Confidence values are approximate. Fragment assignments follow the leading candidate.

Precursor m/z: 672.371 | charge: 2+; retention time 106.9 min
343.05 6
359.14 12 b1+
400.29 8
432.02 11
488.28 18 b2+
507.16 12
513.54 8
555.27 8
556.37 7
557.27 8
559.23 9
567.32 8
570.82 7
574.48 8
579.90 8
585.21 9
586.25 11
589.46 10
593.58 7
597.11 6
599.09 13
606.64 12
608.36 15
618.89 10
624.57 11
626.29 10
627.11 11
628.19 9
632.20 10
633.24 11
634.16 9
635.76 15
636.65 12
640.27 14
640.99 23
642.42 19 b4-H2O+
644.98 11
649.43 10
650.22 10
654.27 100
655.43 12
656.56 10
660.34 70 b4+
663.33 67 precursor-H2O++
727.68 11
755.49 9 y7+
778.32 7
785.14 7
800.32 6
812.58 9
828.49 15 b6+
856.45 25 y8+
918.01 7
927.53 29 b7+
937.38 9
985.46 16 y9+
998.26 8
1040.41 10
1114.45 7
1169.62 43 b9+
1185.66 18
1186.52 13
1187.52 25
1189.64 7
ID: (tmt)-EETAPAVLER
Confidence in the match: 99%
Monoisotopic mass: 1342.7295 Da | Share of listed intensity explained: 34% | Bonds covered: 7 of 9 | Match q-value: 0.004 | Protein match: Regucalcin (Rgn, Q03336) | Neutral mass: 1342.727 Da

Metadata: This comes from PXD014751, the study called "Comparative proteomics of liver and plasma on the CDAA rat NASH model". Species: Rattus norvegicus. Recorded for this sample: strain: Han Wistar (RjHan:WI); time: 12 weeks on diet; diet: CDAA and CSAA animals mixed in one TMT plex. Protein cleavage by trypsin. Instrument: Orbitrap Fusion Lumos, CID. The fragment scans are low resolution (about ±0.5 m/z).